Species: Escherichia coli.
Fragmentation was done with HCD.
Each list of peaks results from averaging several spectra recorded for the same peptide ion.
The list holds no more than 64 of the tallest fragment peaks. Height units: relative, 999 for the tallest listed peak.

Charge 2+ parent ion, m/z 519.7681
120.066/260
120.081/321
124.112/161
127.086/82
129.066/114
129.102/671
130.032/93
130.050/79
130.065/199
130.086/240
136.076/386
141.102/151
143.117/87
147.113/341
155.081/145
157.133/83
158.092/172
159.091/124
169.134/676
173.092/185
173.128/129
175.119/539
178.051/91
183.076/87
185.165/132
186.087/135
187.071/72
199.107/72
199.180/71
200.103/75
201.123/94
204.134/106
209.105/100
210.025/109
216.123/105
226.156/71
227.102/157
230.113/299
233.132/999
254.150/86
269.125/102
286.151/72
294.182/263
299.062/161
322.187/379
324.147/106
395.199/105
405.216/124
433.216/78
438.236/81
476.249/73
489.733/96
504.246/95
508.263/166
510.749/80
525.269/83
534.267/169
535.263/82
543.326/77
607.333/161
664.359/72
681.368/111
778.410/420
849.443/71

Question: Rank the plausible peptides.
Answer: M(ox)IPGVSYQK [99%]

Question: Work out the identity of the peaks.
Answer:
* 129.102 = y1-H2O
* 130.086 = y1-NH3
* 136.076 = imm Y
* 147.113 = y1
* 233.132 = a2
* 254.150 = int. PGV
* 294.182 = b3-CH4SO
* 438.236 = y3
* 504.246 = int. PGVSY
* 525.269 = y4
* 778.410 = y7